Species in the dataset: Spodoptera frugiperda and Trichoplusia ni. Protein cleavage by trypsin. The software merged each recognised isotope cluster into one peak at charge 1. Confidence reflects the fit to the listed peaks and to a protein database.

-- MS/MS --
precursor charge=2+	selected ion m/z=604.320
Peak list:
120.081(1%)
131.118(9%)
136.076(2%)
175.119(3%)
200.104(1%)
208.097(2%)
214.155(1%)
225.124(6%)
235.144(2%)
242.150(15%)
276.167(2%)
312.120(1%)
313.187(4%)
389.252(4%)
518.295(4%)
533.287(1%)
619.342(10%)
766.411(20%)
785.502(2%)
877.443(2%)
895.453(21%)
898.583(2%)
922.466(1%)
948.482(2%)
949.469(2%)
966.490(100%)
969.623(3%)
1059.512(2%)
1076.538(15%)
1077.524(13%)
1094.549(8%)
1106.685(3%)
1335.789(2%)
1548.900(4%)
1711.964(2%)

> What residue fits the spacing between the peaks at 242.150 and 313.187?
Gap of 71.037 observed, consistent with residue mass 71.037 for alanine (A).

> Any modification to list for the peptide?
No modifications to list.

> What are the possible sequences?
IQAEFTELTR - confident, 99%

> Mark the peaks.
{"y1+": 175.119, "y2+": 276.167, "y3+": 389.252, "y4+": 518.295, "y5+": 619.342, "y6+": 766.411, "y7+": 895.453, "y8+": 966.490, "y9+": 1094.549, "b2+": 242.150, "b3+": 313.187, "y7-H2O+": 877.443, "y8-H2O+": 948.482, "y8-NH3+": 949.469, "y9-H2O+": 1076.538, "y9-NH3+": 1077.524, "b2-NH3+": 225.124, "a2+": 214.155, "internal QA": 200.104, "immonium F": 120.081}